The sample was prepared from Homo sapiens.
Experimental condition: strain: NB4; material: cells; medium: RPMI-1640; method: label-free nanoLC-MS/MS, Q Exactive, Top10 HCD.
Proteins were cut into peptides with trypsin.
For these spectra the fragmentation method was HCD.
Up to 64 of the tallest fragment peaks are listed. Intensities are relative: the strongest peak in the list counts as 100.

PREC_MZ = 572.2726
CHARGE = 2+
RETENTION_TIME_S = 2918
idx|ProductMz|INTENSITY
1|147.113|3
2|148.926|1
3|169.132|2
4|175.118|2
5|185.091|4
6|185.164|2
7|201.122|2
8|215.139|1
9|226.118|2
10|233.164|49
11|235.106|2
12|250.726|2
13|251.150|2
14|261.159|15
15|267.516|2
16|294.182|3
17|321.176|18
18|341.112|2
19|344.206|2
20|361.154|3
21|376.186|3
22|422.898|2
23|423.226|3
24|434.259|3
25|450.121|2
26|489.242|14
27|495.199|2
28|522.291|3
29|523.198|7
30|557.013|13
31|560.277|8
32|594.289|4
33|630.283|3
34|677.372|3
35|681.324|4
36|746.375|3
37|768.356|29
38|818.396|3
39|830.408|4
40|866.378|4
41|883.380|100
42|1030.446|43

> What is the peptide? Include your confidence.
IFDSSC(+57.02)ISSK
Match probability: 0.99

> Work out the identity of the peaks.
147.113 [y1], 321.176 [y3], 434.259 [y4], 594.289 [y5], 681.324 [y6], 768.356 [y7], 883.380 [y8], 1030.446 [y9], 261.159 [b2], 376.186 [b3], 233.164 [a2], 201.122 [internal IS], 361.154 [internal SC(+57.02)I]

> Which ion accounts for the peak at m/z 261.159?
Peak m/z 261.159 -> b2: the first 2 residues (IF), charge 1+.

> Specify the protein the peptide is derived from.
WD repeat-containing protein 76 (WDR76, Q9H967), residues 522 to 531.

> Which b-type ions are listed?
b2 and b3.